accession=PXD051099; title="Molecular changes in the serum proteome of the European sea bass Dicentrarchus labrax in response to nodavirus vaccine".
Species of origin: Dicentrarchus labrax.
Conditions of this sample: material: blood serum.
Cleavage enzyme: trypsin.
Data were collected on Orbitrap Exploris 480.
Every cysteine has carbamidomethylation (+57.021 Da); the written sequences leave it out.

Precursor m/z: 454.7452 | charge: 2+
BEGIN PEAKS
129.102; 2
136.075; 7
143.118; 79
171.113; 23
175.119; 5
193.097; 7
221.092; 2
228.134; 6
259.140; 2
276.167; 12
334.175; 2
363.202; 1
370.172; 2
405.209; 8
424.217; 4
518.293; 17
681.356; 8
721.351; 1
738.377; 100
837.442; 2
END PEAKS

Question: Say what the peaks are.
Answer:
- 136.075: imm(Y)
- 143.118: a2
- 171.113: b2
- 175.119: y1
- 193.097: internal GY-CO
- 221.092: internal GY
- 228.134: b3
- 259.140: y2-NH3
- 276.167: y2
- 334.175: internal GYL
- 405.209: y3
- 518.293: y4
- 681.356: y5
- 721.351: y6-NH3
- 738.377: y6
- 837.442: y7

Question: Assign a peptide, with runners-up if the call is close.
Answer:
1) AVGYLETR - very strong

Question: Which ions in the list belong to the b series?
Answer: b2 and b3.

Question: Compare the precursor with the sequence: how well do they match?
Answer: The calculated m/z equals 454.7454; accordingly, the error equals -0.5 ppm.